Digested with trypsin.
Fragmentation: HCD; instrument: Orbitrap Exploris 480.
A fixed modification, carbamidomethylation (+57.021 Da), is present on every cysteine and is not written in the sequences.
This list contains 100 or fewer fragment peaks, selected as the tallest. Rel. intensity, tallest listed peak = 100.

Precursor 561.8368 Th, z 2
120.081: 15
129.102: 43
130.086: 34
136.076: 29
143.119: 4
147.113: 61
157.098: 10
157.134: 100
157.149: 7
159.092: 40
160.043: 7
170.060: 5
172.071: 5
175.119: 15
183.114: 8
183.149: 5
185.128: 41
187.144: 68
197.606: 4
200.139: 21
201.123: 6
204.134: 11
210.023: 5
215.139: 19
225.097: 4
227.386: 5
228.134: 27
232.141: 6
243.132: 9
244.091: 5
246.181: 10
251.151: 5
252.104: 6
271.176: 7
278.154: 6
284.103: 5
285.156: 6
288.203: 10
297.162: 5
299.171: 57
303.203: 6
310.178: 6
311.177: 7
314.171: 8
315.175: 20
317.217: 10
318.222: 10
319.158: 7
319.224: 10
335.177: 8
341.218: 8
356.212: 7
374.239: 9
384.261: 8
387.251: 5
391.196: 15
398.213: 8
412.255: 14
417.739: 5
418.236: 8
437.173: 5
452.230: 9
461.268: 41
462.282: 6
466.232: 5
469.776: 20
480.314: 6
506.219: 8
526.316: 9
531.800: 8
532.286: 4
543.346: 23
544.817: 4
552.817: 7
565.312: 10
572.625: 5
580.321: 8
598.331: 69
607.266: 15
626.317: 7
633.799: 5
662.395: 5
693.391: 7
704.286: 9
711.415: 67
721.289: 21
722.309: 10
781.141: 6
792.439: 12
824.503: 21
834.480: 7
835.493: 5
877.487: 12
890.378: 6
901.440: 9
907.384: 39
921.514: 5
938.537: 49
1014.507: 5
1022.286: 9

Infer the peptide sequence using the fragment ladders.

With a charge of 2+, the precursor at m/z 561.8368 amounts to 1121.659 Da as a neutral molecule.

y ions: C-terminus first, starting mass water plus a proton (19.018):
y1 147.113: +128.095 = K
y2 246.181: +99.068 = V
y3 303.203: +57.022 = G
y4 374.239: +71.036 = A
y5 461.268: +87.029 = S
y6 598.331: +137.063 = H
y7 711.415: +113.084 = L/I
y8 824.503: +113.088 = L/I
y9 938.537: +114.034 = N
How far from the last y ion to MH+? 184.13 = a gap that fits A + L/I (order open)

b ions in order from the N-terminus, measured from a proton (1.007):
b2 185.128: +184.121 = a gap that fits A + L/I (order open)
b3 299.171: +114.043 = N
b4 412.255: +113.084 = L/I
b6 662.395: +250.140 = a gap that fits H + L/I (order open)
b? 877.487: +215.092 = a gap that fits N + T, or Q + S (order open)
Step from the last b ion to MH+ less water: 227.17 = a gap that fits K + V (order open)

Partial sequence: <184.121>NLLHSAGVK. Any L could be I.

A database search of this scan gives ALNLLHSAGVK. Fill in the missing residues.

184.121 Da is AL, whose residues add up to 184.121.
The peptide's calculated mass is 1121.656 Da.

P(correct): 0.99
Interpreted peaks:
m/z 129.102: y1-H2O
m/z 130.086: y1-NH3
m/z 147.113: y1
m/z 157.098: internal GV
m/z 157.134: a2
m/z 185.128: b2
m/z 200.139: internal LN-CO
m/z 225.097: internal HS
m/z 228.134: internal LN
m/z 246.181: y2
m/z 251.151: internal LH
m/z 271.176: a3
m/z 299.171: b3
m/z 303.203: y3
m/z 341.218: internal LNL
m/z 356.212: y7++
m/z 374.239: y4
m/z 384.261: a4
m/z 412.255: b4
m/z 461.268: y5
m/z 469.776: y9++
m/z 526.316: y10++
m/z 580.321: y6-H2O
m/z 598.331: y6
m/z 662.395: b6
m/z 711.415: y7
m/z 824.503: y8
m/z 877.487: b9
m/z 921.514: y9-NH3
m/z 938.537: y9